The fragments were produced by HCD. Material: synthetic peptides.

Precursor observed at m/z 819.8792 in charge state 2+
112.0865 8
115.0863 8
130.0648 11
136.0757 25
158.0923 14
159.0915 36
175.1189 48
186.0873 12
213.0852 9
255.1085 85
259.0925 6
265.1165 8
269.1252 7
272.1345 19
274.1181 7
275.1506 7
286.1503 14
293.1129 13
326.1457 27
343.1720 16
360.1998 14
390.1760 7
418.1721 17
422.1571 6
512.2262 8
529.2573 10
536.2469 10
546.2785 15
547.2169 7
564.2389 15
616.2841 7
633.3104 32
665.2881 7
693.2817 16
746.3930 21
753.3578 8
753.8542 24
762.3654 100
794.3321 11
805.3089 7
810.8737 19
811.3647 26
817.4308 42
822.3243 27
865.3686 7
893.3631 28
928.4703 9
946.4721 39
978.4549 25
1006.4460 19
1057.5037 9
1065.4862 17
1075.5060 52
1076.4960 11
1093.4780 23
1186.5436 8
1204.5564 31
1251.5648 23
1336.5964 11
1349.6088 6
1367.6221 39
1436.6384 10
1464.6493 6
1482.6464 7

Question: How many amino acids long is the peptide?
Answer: It contains 13 residues.

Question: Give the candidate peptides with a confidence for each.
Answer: DRYEEEALSWGQR (confident, 99%)

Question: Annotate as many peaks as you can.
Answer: 175.12 y1, 360.20 y3, 546.28 y4, 633.31 y5, 746.39 y6, 817.43 y7, 946.47 y8, 1075.51 y9, 1204.56 y10, 1367.62 y11, 762.37 y12++, 272.13 b2, 564.24 b4, 693.28 b5, 822.32 b6, 893.36 b7, 1006.45 b8, 1093.48 b9, 1464.65 b12, 158.09 y1-NH3, 286.15 y2-NH3, 343.17 y3-NH3, 616.28 y5-NH3, 928.47 y8-H2O, 1057.50 y9-H2O, 1186.54 y10-H2O, 1349.61 y11-H2O, 753.36 y12-H2O++, 753.85 y12-NH3++, 255.11 b2-NH3, 418.17 b3-NH3, 547.22 b4-NH3, 536.25 a4, 665.29 a5, 794.33 a6, 865.37 a7, 978.45 a8, 1065.49 a9, 1436.64 a12, 810.87 p-H2O++, 811.36 p-NH3++, 186.09 int. GQ, 259.09 int. EE, 265.12 int. YE-CO, 274.12 int. SW, 293.11 int. YE, 422.16 int. YEE, 112.09 imm(R-NH3), 136.08 imm(Y), 159.09 imm(W)

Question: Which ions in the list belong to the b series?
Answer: b2, b4, b5, b6, b7, b8, b9 and b12.

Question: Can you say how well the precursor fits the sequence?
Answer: Compared with the calculated m/z (819.8790), the error amounts to +0.3 ppm.